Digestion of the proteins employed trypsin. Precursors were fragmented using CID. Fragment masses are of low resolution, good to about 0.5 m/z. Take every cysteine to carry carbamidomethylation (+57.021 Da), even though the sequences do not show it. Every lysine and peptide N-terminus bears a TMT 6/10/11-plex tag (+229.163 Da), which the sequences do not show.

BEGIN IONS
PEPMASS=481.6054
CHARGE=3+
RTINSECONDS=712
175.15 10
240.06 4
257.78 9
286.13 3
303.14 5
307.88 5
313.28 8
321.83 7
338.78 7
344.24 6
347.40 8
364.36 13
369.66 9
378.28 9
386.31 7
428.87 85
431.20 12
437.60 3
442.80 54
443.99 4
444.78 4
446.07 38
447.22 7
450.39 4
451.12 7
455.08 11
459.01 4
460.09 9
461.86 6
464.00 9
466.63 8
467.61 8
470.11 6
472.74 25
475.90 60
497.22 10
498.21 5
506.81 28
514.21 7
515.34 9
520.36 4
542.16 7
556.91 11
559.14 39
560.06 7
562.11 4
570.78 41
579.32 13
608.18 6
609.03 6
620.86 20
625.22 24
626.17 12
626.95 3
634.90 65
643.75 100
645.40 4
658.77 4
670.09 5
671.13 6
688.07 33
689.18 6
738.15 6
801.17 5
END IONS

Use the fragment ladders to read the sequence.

The precursor at m/z 481.6054 with charge 3+ has a neutral mass of 1441.794 Da.

From a start of water plus a proton (19.018), the y ions read from the C-terminal end:
y1 175.15: +156.13 = R
y2 303.14: +127.99 = Q
y3 431.20: +128.06 = Q
y4 559.14: +127.94 = Q
y5 688.07: +128.93 = E
From: last y ion; to: whole peptide (MH+); difference: 754.73 = a stretch that the mass alone does not identify

b ladder (N-terminus first), start = proton (1.007):
b1 386.31: +385.30 = R with the terminal +229.16
b2 514.21: +127.90 = Q

Joining the ladders at b 514.21 and y 688.07: 241.53 = a gap that could be L/I + Q

These steps get as far as RQ[gap 241.53]EQQQR, leaving the gaps open.

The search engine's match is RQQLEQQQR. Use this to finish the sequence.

241.53 Da is QL, whose residues add up to 241.143.
Its calculated mass is 1441.795 Da, and the precursor gives 1441.794.

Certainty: 99%
Ions assigned: 634.90: b8²⁺, 475.90: parent-H2O³⁺, 442.80: b5²⁺, 570.78: b7²⁺, 559.14: y4, 688.07: y5, 506.81: b6²⁺, 625.22: b3-NH3, 626.17: b3-NH3 iso1, 431.20: y3, 175.15: y1, 497.22: b2-NH3, 378.28: b4²⁺, 257.78: b2²⁺, 369.66: b4-NH3²⁺ or b4-H2O²⁺, 560.06: y4 iso1, 386.31: b1, 514.21: b2, 689.18: y5 iso1, 303.14: y2